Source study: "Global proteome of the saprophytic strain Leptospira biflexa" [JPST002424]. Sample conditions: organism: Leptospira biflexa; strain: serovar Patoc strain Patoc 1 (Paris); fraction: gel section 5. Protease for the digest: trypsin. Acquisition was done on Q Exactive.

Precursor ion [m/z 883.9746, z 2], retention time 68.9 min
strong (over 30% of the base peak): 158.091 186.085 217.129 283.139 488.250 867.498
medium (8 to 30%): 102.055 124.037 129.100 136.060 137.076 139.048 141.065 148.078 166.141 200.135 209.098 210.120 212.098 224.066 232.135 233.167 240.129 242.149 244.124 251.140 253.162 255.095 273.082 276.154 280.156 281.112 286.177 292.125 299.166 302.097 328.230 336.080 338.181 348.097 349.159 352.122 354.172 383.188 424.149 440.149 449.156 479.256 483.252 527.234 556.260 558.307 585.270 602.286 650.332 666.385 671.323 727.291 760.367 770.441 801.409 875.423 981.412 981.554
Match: NAIPFDKNPPAVASGIR
Conf.: high, 90%
PTMs: none; Calculated mass: 1765.9475 Da; Precursor error: -7.3 ppm; Matched intensity: 29%; Cleavages seen: 5 of 16; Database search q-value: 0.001; Stretches of unproven order: N1-A2, P4-K7, P10-R17
Peak identities:
m/z 867.498: y9
m/z 186.085: b2
m/z 158.091: a2
m/z 770.441: y8
m/z 981.554: y10
m/z 299.166: b3
m/z 242.149: AVA internal
m/z 602.286: PFDKN internal
m/z 483.252: PAVASG internal